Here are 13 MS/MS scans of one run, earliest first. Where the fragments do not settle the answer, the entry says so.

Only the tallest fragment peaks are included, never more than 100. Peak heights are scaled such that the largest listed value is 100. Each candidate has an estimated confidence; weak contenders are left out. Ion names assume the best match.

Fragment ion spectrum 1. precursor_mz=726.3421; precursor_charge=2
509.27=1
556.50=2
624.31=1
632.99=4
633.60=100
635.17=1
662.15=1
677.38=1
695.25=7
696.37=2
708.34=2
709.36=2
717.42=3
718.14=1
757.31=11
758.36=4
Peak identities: 633.60 = y13++; 757.31 = y7; 695.25 = b8; 758.36 = y7 isotope; 717.42 = parent-H2O++; 696.37 = b8 isotope
Best hit: GEPGPSGLP(+15.99)GP(+15.99)P(+15.99)GER (speculative)

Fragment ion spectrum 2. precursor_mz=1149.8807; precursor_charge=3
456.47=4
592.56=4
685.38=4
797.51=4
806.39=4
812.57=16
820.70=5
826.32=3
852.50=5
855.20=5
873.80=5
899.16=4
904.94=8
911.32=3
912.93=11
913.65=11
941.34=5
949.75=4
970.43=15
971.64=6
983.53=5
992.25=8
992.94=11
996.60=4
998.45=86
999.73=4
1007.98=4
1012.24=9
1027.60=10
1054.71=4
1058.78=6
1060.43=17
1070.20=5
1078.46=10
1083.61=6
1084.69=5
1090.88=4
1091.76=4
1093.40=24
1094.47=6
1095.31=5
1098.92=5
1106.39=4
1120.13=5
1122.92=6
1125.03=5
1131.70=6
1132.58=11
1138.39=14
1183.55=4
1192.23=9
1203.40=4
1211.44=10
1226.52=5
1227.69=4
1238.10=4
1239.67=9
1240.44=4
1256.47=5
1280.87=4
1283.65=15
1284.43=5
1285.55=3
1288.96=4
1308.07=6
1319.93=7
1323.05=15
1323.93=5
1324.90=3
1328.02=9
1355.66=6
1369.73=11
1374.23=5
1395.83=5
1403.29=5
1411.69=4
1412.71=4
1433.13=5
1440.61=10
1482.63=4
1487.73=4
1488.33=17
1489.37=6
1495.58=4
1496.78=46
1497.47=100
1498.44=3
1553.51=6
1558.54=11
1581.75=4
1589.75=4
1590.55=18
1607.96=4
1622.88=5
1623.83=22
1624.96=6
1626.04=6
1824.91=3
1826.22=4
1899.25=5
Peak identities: 998.45 = y33+++; 1496.78 = y33++; 1093.40 = y36+++; 1623.83 = y18; 1060.43 = y35+++; 812.57 = y18++; 970.43 = y10; 1283.65 = y14; 1138.39 = b26-H2O++ or y12-NH3; 912.93 = b20++; 1558.54 = b35++; 1440.61 = y32++; 1027.60 = y11; 1211.44 = b27++; 1239.67 = b28++; 1328.02 = y29++; 1624.96 = y18 isotope; 1226.52 = y13; 1622.88 = b36++; 685.38 = y7-H2O; 1589.75 = y35++; 1227.69 = y13 isotope; 1411.69 = y31++; 456.47 = b5; 1824.91 = b20
Best hit: GLVGEP(+15.99)GPAGSKGESGNKGEPGSVGAQGPP(+15.99)GPSGEEGK (speculative)

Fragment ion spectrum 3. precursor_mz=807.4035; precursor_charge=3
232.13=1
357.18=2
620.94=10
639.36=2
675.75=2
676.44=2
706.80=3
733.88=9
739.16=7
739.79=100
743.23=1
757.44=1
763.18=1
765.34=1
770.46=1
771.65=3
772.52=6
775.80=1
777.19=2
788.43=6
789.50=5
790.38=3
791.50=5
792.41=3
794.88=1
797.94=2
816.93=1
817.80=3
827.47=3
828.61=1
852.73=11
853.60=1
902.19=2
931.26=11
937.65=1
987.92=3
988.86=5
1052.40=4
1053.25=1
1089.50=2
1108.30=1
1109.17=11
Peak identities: 739.79 = y16++; 852.73 = y19++; 620.94 = y21+++; 987.92 = y22++; 827.47 = b18++; 357.18 = b4-H2O
Best hit: GFP(+15.99)GADGVAGPKGPSGERGAP(+15.99)GPAGPK (speculative)

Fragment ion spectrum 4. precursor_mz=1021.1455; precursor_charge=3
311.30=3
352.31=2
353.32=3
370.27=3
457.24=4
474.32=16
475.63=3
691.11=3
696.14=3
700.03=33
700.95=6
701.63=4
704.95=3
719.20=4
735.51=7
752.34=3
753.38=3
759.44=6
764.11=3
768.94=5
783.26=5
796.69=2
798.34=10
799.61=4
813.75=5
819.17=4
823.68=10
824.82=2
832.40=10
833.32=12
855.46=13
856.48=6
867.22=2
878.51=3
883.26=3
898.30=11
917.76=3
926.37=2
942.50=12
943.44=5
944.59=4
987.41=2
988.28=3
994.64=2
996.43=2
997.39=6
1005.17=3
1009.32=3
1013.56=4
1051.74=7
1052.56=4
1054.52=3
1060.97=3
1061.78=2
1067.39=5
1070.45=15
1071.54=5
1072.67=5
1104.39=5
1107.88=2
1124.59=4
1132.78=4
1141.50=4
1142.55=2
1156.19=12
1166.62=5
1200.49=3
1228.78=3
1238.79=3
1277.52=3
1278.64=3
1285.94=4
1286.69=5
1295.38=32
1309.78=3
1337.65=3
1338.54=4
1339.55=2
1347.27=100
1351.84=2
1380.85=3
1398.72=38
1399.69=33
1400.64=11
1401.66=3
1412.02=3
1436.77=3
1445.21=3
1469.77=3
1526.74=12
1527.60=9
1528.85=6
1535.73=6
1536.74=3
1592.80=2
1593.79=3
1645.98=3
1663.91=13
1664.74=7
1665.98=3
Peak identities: 1398.72 = y16; 700.03 = y16++; 1399.69 = y16 isotope; 474.32 = y4; 1070.45 = y12 or y25++; 855.46 = y9; 1663.91 = b20; 1526.74 = y18; 942.50 = y10; 898.30 = y31+++; 798.34 = y8; 832.40 = b20++; 823.68 = b20-H2O++; 1527.60 = y18 isotope; 1664.74 = b20 isotope; 1535.73 = b18; 856.48 = y9 isotope; 943.44 = y10 isotope; 1141.50 = y13; 457.24 = y4-NH3; 1124.59 = y13-NH3; 1013.56 = y11; 370.27 = b5; 1469.77 = y17; 1436.77 = b17; 752.34 = b9; 1536.74 = b18 isotope; 1142.55 = y13 isotope; 1592.80 = b19
Best hit: GPSGAP(+15.99)GPDGNKGEAGAVGAP(+15.99)GSAGASGPGGLP(+15.99)GER (speculative)

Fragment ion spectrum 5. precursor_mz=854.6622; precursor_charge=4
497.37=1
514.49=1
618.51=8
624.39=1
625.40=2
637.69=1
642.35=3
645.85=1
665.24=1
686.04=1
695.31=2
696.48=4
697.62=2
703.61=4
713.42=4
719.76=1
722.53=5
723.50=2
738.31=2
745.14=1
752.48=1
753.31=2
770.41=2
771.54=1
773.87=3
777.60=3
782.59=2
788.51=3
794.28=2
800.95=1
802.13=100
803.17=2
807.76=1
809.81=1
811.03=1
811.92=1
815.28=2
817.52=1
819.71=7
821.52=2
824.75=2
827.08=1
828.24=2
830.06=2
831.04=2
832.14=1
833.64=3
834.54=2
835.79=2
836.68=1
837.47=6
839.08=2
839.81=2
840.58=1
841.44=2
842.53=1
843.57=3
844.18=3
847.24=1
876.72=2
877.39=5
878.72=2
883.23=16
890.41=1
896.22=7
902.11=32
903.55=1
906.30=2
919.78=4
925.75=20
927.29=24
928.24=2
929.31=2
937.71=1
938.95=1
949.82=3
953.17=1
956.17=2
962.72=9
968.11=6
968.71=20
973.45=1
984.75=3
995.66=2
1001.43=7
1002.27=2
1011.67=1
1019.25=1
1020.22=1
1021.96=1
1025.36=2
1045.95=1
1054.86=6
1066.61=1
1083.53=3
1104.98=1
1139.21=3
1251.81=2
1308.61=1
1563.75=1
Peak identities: 902.11 = y30+++; 927.29 = y20++; 925.75 = y31+++; 883.23 = b11 or y29+++; 618.51 = y20+++; 1001.43 = y34+++; 1054.86 = y23++; 722.53 = y24+++; 713.42 = b9; 696.48 = b9-NH3; 642.35 = b8; 770.41 = b10; 697.62 = b9-NH3 isotope; 771.54 = b10 isotope
Best hit: GNDGAVGAAGP(+15.99)P(+15.99)GPTGPTGPP(+15.99)GFP(+15.99)GAVGAKGEAGPQGAR (speculative); alternatively GNDGAVGAAGPP(+15.99)GP(+15.99)TGPTGPP(+15.99)GFP(+15.99)GAVGAKGEAGPQGAR (speculative)
The fragments leave the site open.

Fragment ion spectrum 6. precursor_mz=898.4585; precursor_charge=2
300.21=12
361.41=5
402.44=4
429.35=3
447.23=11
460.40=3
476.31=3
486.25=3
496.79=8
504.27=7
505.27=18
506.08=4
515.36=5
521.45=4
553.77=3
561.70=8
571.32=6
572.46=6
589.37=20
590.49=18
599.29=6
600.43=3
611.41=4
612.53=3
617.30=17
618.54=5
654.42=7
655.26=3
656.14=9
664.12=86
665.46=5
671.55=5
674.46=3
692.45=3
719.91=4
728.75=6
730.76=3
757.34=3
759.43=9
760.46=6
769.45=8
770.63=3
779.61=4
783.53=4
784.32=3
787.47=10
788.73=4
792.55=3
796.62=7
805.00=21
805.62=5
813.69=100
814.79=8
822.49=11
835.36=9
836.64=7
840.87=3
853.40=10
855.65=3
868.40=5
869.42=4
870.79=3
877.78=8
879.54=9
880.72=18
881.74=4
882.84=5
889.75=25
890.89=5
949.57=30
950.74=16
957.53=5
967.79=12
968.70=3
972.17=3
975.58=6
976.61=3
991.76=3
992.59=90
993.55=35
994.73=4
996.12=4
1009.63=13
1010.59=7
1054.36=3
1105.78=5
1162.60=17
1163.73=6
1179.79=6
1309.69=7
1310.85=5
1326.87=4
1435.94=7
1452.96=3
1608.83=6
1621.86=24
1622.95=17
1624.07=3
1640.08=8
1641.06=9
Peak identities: 813.69 = y16++; 992.59 = y10-NH3; 664.12 = y13++; 993.55 = y10-NH3 isotope; 889.75 = parent-H2O++; 1621.86 = b17; 589.37 = a6; 505.27 = y10++; 617.30 = b6; 1162.60 = y12-NH3; 1622.95 = b17 isotope; 1009.63 = y10; 822.49 = y8-NH3; 787.47 = b8; 879.54 = y9-NH3; 759.43 = a8; 769.45 = b8-H2O; 1435.94 = b15; 1309.69 = y13-NH3; 1010.59 = y10 isotope; 654.42 = y6-NH3; 1163.73 = y12-NH3 isotope; 599.29 = b6-H2O; 1608.83 = y16-NH3; 1179.79 = y12; 361.41 = y3; 957.53 = b10; 1310.85 = y13-NH3 isotope; 671.55 = y6; 1326.87 = y13; 674.46 = b7; 655.26 = y6-NH3 isotope; 770.63 = b8-H2O isotope; 600.43 = b6-H2O isotope
Best hit: GLP(+15.99)GEFGLP(+15.99)GPAGPRGER (fair)

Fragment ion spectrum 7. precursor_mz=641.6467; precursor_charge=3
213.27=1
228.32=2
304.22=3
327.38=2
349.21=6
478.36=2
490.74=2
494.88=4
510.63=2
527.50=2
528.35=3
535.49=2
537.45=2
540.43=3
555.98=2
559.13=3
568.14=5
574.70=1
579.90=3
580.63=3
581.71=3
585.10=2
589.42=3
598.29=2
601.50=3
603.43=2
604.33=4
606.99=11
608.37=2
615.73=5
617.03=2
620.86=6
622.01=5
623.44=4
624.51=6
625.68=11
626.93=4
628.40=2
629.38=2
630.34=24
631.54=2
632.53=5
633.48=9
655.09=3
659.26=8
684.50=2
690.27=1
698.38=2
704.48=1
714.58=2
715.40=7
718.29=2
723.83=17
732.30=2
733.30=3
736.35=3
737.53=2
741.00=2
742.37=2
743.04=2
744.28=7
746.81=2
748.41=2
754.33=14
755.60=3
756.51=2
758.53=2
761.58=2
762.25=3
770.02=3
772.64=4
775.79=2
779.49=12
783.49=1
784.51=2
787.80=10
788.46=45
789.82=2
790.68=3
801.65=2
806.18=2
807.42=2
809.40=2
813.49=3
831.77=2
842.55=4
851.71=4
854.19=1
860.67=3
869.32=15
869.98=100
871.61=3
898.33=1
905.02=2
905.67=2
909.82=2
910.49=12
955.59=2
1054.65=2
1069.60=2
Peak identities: no assignments
Best hit: no peptide assigned

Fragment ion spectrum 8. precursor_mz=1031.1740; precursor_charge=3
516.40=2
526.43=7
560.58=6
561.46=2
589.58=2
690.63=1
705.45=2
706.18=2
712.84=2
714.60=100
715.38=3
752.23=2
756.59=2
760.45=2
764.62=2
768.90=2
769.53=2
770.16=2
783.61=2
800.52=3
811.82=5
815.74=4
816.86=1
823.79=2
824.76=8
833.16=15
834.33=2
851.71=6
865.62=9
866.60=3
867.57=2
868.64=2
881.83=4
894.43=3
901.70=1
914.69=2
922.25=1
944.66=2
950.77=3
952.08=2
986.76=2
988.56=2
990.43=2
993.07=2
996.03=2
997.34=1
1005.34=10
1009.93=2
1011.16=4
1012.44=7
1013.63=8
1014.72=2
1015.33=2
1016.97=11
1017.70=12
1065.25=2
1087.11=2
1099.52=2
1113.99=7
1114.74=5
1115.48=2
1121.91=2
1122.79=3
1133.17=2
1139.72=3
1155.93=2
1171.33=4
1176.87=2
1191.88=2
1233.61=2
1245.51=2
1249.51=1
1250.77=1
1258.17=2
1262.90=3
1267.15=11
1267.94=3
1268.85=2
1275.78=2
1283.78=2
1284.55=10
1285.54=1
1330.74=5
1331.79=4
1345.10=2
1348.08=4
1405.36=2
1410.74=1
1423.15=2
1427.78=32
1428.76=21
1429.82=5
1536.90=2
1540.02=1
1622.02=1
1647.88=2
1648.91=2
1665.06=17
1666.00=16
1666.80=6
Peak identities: 714.60 = y14++; 1427.78 = y14; 1428.76 = y14 isotope; 1665.06 = b14; 1666.00 = b14 isotope; 833.16 = b14++; 865.62 = b7; 526.43 = b4; 560.58 = y5; 851.71 = y8; 1330.74 = y13; 1331.79 = y13 isotope; 881.83 = b15++; 1348.08 = y25++; 1171.33 = y22++; 1122.79 = b9; 866.60 = b7 isotope; 950.77 = y9; 1283.78 = y24++; 561.46 = y5 isotope
Best hit: HFIQPQNPC(+57.02)GSR(+0.98)LQPPGPEVSGFPSQTK (tentative); alternatively HFIQPQN(+0.98)PC(+57.02)GSRLQPPGPEVSGFPSQTK (speculative); alternatively HFIQPQ(+0.98)NPC(+57.02)GSRLQPPGPEVSGFPSQTK (speculative); alternatively HFIQPQNPC(+57.02)GSRLQ(+0.98)PPGPEVSGFPSQTK (speculative)
The fragments leave the site open.

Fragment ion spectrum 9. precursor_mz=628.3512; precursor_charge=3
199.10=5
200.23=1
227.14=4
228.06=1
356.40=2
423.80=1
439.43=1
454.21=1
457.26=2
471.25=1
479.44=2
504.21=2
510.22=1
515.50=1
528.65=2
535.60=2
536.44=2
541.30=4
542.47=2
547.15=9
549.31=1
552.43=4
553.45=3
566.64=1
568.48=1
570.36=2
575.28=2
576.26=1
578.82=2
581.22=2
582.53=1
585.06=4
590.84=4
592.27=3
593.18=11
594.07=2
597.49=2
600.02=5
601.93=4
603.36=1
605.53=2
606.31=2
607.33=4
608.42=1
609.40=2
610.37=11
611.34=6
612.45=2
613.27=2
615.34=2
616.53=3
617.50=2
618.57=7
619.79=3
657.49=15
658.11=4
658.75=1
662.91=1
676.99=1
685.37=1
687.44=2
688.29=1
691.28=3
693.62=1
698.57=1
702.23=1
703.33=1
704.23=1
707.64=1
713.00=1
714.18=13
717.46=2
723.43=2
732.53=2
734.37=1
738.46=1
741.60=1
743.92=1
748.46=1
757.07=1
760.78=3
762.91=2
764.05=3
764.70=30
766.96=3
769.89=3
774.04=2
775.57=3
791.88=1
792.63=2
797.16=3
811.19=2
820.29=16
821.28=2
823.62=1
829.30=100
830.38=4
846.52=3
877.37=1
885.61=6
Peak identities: 829.30 = y13++; 764.70 = y12++; 657.49 = y10++; 714.18 = y11++; 547.15 = y13-H2O+++; 885.61 = y14++; 199.10 = a2; 600.02 = y9++; 227.14 = b2; 552.43 = b5-H2O; 356.40 = b3
Best hit: LLETIDQLHLEFAK(+57.02)R (tentative); alternatively LLETIDQLHLE(+57.02)FAKR (speculative)
The fragments leave the site open.

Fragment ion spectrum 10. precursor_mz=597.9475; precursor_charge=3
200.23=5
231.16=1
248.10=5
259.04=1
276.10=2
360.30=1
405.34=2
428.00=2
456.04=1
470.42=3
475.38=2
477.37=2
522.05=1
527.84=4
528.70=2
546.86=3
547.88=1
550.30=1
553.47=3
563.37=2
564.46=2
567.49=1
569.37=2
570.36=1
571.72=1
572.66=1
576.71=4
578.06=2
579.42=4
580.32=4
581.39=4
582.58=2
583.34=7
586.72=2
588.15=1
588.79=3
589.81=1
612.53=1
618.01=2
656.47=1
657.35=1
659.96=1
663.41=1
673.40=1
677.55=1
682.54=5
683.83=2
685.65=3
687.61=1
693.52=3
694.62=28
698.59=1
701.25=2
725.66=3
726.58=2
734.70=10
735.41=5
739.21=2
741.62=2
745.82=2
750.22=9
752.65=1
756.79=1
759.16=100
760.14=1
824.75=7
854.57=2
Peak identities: 759.16 = y11++; 694.62 = y10++; 750.22 = y11-H2O++ or y11-NH3++; 248.10 = a2; 527.84 = y8++; 276.10 = b2
Best hit: (+57.02)-SMEWFTVIEHYHR (tentative); alternatively SM(+57.02)EWFTVIEHYHR (speculative)
The fragments leave the site open.

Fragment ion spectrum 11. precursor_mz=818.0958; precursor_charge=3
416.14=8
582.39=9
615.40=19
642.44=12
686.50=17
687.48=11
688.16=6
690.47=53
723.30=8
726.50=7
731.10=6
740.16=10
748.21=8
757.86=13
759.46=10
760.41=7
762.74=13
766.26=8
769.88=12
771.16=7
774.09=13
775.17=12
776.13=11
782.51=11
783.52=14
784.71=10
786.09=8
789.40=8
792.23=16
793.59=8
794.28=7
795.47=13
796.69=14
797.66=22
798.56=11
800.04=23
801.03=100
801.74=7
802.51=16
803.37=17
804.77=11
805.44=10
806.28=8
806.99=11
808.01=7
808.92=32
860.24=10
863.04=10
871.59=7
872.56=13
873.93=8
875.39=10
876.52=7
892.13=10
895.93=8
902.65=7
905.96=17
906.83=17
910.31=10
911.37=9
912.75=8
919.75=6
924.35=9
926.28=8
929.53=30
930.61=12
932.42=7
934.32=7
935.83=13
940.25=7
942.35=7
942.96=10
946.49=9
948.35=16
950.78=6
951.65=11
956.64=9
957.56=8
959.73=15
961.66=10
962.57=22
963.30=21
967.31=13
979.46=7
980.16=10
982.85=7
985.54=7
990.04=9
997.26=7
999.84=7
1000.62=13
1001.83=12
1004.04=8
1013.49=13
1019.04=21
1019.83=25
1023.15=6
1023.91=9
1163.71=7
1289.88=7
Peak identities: 929.53 = y10; 962.57 = y19++; 1019.04 = y20++; 615.40 = y6; 686.50 = y7; 905.96 = y18++; 762.74 = b14++; 1000.62 = y11; 872.56 = y9; 642.44 = b6; 930.61 = y10 isotope; 582.39 = y12++; 416.14 = b4; 1289.88 = b12; 1163.71 = y12; 919.75 = b18++
Best hit: SSLKLLSN(+0.98)LFANYAGADAPADKGK (tentative); alternatively SSLKLLSNLFAN(+0.98)YAGADAPADKGK (speculative)
The fragments leave the site open.

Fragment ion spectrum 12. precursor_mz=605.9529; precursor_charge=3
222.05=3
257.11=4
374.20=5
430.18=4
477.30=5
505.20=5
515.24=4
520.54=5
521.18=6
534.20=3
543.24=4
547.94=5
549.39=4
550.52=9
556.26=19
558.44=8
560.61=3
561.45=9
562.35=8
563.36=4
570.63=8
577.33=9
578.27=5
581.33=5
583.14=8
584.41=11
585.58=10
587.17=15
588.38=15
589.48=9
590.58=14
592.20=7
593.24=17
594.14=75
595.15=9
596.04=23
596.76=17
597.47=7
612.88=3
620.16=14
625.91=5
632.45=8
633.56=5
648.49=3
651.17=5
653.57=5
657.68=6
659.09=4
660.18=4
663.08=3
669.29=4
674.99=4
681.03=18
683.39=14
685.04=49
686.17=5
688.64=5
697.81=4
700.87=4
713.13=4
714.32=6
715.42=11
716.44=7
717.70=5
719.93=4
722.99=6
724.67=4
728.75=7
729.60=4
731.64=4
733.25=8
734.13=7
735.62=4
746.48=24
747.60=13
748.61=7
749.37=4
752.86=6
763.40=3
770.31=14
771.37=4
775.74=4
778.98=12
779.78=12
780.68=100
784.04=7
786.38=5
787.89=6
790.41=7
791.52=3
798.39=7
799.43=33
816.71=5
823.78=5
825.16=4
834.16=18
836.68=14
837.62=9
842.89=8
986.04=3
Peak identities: 799.43 = b14++; 587.17 = b5; 683.39 = b12++; 778.98 = y14-H2O++
Best hit: (+57.02)-AISEELDHALNDMTSI (speculative)

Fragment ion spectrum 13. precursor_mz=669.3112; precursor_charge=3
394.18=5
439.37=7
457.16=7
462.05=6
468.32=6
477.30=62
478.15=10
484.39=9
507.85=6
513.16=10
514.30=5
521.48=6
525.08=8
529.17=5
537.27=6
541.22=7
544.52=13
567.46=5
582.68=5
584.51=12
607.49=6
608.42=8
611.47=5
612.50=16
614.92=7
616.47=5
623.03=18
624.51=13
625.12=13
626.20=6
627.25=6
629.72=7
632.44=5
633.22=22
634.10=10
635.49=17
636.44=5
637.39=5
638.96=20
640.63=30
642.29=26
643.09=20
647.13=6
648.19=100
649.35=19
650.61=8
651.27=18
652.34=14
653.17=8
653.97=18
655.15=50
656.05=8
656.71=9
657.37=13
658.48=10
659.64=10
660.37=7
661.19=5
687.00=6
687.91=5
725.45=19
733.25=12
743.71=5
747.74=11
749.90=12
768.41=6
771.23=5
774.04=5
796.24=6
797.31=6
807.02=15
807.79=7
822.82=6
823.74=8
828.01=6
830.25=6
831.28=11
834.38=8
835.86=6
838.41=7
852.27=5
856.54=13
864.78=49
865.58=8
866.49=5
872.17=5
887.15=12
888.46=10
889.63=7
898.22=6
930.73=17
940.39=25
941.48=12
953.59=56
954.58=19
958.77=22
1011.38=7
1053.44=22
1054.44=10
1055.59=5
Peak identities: 477.30 = y8++; 953.59 = y8; 864.78 = y14++; 940.39 = b7; 1053.44 = b8; 954.58 = y8 isotope; 725.45 = y6; 930.73 = b15++; 612.50 = y5; 807.02 = y13++; 856.54 = y7; 887.15 = b14++; 941.48 = b7 isotope; 1054.44 = b8 isotope; 484.39 = y4; 541.22 = b4; 607.49 = y10++; 394.18 = b3
Best hit: M(+15.99)MDFETFLPMLQHISK and a sodium ion in place of a proton (+21.982 Da), position not fixed by the fragments (tentative); alternatively MM(+15.99)DFETFLPMLQHISK with a sodium ion in place of a proton (+21.982 Da) (unlocalised) (tentative)
The fragments leave the site open.

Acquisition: Sample species: Mus musculus. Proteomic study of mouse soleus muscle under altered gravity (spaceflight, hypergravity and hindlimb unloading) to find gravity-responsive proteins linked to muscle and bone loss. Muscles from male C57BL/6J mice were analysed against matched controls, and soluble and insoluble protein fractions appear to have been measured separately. Sample details: strain: C57BL/6J; material: soleus muscle; treatment: hypergravity. Proteolysis: trypsin. Data acquired on LTQ Orbitrap Elite. Fragment m/z values are accurate only to about 0.5.